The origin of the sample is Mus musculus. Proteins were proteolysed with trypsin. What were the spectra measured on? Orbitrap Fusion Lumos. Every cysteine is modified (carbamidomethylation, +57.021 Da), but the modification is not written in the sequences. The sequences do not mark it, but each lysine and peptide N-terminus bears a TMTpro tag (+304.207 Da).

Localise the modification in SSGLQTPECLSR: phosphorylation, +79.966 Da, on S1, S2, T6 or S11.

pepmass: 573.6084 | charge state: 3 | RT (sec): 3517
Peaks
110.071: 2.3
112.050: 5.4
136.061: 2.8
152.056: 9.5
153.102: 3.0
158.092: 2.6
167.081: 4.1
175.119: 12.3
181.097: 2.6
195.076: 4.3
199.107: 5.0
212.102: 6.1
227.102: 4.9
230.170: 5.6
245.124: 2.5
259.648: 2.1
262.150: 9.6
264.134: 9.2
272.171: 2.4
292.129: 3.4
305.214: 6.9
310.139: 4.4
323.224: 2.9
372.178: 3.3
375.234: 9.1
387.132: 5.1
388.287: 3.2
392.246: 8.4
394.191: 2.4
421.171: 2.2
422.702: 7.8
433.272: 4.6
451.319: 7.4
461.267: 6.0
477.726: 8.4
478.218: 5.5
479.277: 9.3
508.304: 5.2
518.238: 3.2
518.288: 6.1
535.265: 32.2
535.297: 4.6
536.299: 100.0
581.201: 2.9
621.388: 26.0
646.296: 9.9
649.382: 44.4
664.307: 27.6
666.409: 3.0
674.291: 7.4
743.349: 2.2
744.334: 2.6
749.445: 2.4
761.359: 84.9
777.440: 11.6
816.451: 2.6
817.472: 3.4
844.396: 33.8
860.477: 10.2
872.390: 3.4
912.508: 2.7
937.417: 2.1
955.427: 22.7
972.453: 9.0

The modification is located at T6, i.e. SSGLQT[Phospho]PECLSR. A modification at T6 accounts for b3 at 536.299, b4 at 649.382 and b5 at 777.440, whereas one at S2 does not. ion(s): b3 at 536.299, b4 at 649.382 and b5 at 777.440 | fits: T6 | does not fit: S1. When tested against y4 at 535.265, y5 at 664.307 and y6 at 761.359, the placement at T6 holds and the placement at S11 does not.

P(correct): 0.99
Peaks accounted for:
158.09,y1-NH3
175.12,y1
199.11,int PE-CO
227.10,int PE
245.12,y2-NH3
262.15,y2
305.21,intact tag
372.18,y6-H2O++
375.23,y3
387.13,int PEC
392.25,b1
422.70,y7-H3PO4++
461.27,b2-H2O
479.28,b2
508.30,a3
518.24,y4-NH3
518.29,b3-H2O
535.27,y4
536.30,b3
621.39,a4
646.30,y5-H2O
649.38,b4
664.31,y5
743.35,y6-H2O
744.33,y6-NH3
749.45,a5
761.36,y6
777.44,b5
844.40,y7-H3PO4
860.48,b6-H3PO4
972.45,y8-H3PO4